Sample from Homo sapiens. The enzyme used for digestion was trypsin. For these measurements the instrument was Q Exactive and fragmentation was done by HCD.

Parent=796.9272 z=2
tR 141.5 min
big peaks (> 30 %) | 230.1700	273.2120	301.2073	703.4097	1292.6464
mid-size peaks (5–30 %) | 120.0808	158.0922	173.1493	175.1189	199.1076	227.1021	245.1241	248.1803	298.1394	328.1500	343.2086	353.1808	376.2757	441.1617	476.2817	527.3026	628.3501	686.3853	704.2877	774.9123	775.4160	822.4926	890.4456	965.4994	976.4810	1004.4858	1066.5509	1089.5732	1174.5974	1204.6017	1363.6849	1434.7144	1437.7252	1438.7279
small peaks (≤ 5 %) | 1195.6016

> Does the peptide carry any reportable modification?
Reportable modification: yes; a TMT 6/10/11-plex tag on the N-terminus.

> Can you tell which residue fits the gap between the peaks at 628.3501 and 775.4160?
The spacing of 147.0659 matches phenylalanine (F), whose residue mass is 147.0684.

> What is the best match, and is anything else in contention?
(tmt)-APETFDNITISR (very strong)

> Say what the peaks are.
175.1189 y(1), 476.2817 y(4), 703.4097 y(6), 965.4994 y(8), 1066.5509 y(9), 1195.6016 y(10), 1292.6464 y(11), 301.2073 b(1), 527.3026 b(3), 628.3501 b(4), 775.4160 b(5), 890.4456 b(6), 1004.4858 b(7), 158.0922 y(1)-17, 245.1241 y(2)-17, 686.3853 y(6)-17, 273.2120 a(1), 199.1076 int PE-28, 227.1021 int PE, 328.1500 int PET, 704.2877 int PETFDN, 120.0808 immonium F, 230.1700 intact tag

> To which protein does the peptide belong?
Sodium-dependent phosphate transport protein 2B (SLC34A2, O95436), residues 661 to 672.